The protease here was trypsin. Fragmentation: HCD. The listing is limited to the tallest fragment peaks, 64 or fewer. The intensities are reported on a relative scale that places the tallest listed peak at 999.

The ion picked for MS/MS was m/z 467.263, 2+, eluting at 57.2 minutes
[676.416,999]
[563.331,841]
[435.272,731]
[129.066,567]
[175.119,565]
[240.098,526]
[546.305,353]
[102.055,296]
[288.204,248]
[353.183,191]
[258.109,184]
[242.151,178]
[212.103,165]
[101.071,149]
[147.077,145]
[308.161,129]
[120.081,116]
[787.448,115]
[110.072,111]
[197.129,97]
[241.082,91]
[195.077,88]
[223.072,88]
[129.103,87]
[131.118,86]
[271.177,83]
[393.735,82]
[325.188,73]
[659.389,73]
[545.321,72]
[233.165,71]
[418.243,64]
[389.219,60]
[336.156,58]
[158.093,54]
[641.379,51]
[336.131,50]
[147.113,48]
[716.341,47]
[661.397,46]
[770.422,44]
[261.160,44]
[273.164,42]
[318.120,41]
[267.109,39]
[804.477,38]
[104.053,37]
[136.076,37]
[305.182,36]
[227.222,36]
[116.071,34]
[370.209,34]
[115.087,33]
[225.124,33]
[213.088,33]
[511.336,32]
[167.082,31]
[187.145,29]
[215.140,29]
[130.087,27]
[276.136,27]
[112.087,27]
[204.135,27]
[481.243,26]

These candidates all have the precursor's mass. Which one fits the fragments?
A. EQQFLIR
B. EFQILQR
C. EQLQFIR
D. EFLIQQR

Candidate C.

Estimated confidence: secure
Peaks accounted for:
imm Q: 101.07
a1: 102.06
imm R-NH3: 112.09
imm F: 120.08
y1-NH3: 158.09
y1: 175.12
int FI-CO: 233.17
b2-H2O: 240.10
b2-NH3: 241.08
int QL: 242.15
b2: 258.11
int FI: 261.16
y2-NH3: 271.18
int QF: 276.14
y2: 288.20
b3-H2O: 353.18
int QLQ: 370.21
int LQF: 389.22
y3-NH3: 418.24
y3: 435.27
b4-H2O: 481.24
y4-H2O: 545.32
y4-NH3: 546.31
y4: 563.33
y5-NH3: 659.39
y5: 676.42
y6-NH3: 787.45
y6: 804.48